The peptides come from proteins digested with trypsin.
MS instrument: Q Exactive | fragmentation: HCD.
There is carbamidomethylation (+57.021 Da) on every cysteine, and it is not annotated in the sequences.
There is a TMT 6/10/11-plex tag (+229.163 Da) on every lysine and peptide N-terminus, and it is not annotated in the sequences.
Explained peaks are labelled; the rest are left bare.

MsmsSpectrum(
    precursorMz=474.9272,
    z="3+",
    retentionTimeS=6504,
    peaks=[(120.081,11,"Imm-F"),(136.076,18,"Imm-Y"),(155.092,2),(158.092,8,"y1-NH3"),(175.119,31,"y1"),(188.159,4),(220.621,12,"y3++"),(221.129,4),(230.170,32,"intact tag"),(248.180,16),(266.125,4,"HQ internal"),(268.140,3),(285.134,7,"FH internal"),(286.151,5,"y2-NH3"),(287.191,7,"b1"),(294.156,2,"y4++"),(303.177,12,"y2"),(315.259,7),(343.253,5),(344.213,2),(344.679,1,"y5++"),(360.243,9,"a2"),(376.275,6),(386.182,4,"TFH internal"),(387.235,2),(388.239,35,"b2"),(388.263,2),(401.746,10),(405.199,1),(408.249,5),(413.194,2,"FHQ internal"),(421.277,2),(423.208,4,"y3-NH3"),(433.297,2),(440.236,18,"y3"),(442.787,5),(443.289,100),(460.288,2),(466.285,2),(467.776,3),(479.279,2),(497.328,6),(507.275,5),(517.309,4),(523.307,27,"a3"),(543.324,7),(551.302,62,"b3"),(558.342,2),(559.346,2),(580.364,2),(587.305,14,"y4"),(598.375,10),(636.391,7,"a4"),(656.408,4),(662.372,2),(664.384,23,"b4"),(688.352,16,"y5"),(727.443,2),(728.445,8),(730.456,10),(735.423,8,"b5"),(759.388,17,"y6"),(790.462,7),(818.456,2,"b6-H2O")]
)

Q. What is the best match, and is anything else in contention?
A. GTYLATFHQR
Confidence in the match: near certain

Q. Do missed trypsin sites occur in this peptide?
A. Zero.

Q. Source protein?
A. Eukaryotic translation initiation factor 3 subunit B (EIF3B, P55884), residues 346 to 355.

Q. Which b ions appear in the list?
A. b1, b2, b3, b4 and b5.

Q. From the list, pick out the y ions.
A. y1, y2, y3, y4, y5 and y6.